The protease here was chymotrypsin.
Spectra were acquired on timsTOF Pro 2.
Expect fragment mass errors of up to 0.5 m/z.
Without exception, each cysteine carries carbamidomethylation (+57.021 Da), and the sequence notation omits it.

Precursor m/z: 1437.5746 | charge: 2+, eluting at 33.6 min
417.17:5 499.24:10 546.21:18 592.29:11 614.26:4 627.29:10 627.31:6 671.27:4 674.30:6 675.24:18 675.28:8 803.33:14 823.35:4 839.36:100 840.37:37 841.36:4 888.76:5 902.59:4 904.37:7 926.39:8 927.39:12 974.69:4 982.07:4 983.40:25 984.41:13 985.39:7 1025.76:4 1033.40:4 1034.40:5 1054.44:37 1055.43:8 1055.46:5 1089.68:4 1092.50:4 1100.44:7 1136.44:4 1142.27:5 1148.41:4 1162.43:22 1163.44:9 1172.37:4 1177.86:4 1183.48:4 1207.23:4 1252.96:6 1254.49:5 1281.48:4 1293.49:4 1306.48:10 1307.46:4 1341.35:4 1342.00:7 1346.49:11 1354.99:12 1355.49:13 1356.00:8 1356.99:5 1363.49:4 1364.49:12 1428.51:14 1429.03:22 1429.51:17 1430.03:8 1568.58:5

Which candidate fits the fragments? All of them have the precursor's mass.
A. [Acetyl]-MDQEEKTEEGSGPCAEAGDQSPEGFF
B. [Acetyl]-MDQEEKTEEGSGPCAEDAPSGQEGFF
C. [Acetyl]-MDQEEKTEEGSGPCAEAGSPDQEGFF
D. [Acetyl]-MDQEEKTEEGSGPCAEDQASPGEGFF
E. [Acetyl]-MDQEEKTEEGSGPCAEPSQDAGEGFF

The answer is C, [Acetyl]-MDQEEKTEEGSGPCAEAGSPDQEGFF. For the b and y ions, the match counts are 22 for A, 20 for B, 24 for C, 19 for D and 20 for E.

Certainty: secure
Peak identities: {"839.36": "y7", "1054.44": "y10", "840.37": "y7 isotope", "983.40": "y9", "1162.43": "b9", "675.24": "b5", "546.21": "b4", "1429.51": "precursor-NH3++", "803.33": "b6", "1428.51": "precursor-H2O++", "1355.49": "b25++", "984.41": "y9 isotope", "1346.49": "b12-NH3", "499.24": "y4", "627.29": "y5", "1306.48": "b11", "1163.44": "b9 isotope", "926.39": "y8", "1055.43": "y10 isotope", "904.37": "b7", "1100.44": "y21++", "1568.58": "y15", "417.17": "b3", "1254.49": "y12", "1293.49": "y24++", "1363.49": "b12", "1033.40": "b8", "1307.46": "b11 isotope", "1183.48": "y11"}